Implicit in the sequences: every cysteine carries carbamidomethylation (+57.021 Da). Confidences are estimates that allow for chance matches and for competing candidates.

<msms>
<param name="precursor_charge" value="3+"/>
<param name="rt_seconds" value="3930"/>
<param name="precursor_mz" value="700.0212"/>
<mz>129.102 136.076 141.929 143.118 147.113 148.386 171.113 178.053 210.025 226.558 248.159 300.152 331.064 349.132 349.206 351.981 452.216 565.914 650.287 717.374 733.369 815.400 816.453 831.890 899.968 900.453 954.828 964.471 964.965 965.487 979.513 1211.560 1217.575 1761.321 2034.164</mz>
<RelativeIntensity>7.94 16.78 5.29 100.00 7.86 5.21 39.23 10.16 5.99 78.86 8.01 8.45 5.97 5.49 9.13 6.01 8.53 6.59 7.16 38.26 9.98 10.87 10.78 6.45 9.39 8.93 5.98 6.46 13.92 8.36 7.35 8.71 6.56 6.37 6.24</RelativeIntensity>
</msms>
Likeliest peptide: AVEGLYFTTHYVPEAATTK
Reliability: 99%
Next best: -
Modifications: none; Molecular formula: C97H144N22O30; Calculated monoisotopic mass: 2097.0419 Da; Precursor mass error: -0.0 ppm; Backbone bonds with an ion: 9 of 18; Organism: Fervidobacterium changbaicum; Precursor neutral mass: 2097.042 Da
Labelled peaks: 129.10 y1-H2O, 136.08 imm(Y), 143.12 a2, 147.11 y1, 171.11 b2, 248.16 y2, 300.15 b3, 349.21 y3, 717.37 y7, 733.37 y13²⁺, 816.45 y8, 899.97 y16²⁺, 964.47 y17²⁺, 964.97 y17²⁺ iso1, 979.51 y9

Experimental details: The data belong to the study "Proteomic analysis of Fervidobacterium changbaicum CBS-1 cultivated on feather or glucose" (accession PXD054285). The sample analysed here came from Fervidobacterium changbaicum. Conditions of this sample: strain: CBS-1; genome: CP026721. The peptides result from digestion with trypsin. The data come from Orbitrap Exploris 480.